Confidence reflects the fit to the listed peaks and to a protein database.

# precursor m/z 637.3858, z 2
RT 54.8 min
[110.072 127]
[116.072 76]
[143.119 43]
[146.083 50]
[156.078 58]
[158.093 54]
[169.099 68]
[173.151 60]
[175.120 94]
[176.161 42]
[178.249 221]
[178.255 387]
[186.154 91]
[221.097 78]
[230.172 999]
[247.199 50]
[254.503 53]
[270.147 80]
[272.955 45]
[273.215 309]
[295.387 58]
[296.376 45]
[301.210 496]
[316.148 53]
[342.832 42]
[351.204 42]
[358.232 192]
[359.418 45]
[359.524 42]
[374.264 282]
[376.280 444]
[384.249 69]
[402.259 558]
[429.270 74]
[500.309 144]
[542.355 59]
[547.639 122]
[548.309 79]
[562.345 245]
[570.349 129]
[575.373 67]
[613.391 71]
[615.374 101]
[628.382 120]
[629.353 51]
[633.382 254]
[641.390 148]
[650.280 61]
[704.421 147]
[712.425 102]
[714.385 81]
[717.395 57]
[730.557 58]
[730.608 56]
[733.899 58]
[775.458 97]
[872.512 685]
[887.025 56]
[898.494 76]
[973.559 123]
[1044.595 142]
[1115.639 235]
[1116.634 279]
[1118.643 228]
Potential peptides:
#1 [+229.1629]-ATPAAAGEK[+229.1629] (0.99)
Mods: a TMT 6/10/11-plex tag on the N-terminus and a TMT 6/10/11-plex tag on K9
Precursor error: +10.0 ppm
Matched intensity: 59%
Cleavages seen: 7 of 8
Protein: N-acetylmuramoyl-L-alanine amidase (Dhaf_2674, B8FW88)
Residues: 492-500
Taxon: Desulfitobacterium hafniense
Observed mass: 1272.757 Da
Ions assigned:
[110.072 127] ?
[116.072 76] ?
[143.119 43] ?
[146.083 50] ?
[156.078 58] ?
[158.093 54] ?
[169.099 68] internal PA
[173.151 60] ?
[175.120 94] ?
[176.161 42] ?
[178.249 221] ?
[178.255 387] ?
[186.154 91] ?
[221.097 78] ?
[230.172 999] intact tag
[247.199 50] ?
[254.503 53] ?
[270.147 80] internal TPA
[272.955 45] ?
[273.215 309] a1
[295.387 58] ?
[296.376 45] ?
[301.210 496] b1
[316.148 53] ?
[342.832 42] ?
[351.204 42] ?
[358.232 192] ?
[359.418 45] ?
[359.524 42] ?
[374.264 282] a2
[376.280 444] y1
[384.249 69] b2-H2O
[402.259 558] b2
[429.270 74] ?
[500.309 144] ?
[542.355 59] a4
[547.639 122] ?
[548.309 79] ?
[562.345 245] y3
[570.349 129] b4
[575.373 67] ?
[613.391 71] a5
[615.374 101] y4-H2O
[628.382 120] p-H2O++
[629.353 51] ?
[633.382 254] y4
[641.390 148] b5
[650.280 61] ?
[704.421 147] y5
[712.425 102] b6
[714.385 81] ?
[717.395 57] ?
[730.557 58] ?
[730.608 56] ?
[733.899 58] ?
[775.458 97] y6
[872.512 685] y7
[887.025 56] ?
[898.494 76] b8
[973.559 123] y8
[1044.595 142] ?
[1115.639 235] ?
[1116.634 279] ?
[1118.643 228] ?

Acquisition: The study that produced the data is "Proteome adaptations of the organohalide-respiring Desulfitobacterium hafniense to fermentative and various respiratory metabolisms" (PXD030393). Sampled organism(s): Desulfitobacterium hafniense DCB-2. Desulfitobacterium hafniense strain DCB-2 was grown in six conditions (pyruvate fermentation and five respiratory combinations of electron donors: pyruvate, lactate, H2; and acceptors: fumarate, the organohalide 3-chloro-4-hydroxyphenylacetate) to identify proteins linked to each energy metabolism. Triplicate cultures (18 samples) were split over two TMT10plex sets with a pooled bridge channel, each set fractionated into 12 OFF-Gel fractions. The sample: strain: DCB-2; material: cells; extract: OFF-Gel peptide fraction; fraction: 05. The peptides come from proteins digested with trypsin. Setup: Orbitrap Fusion Lumos, HCD.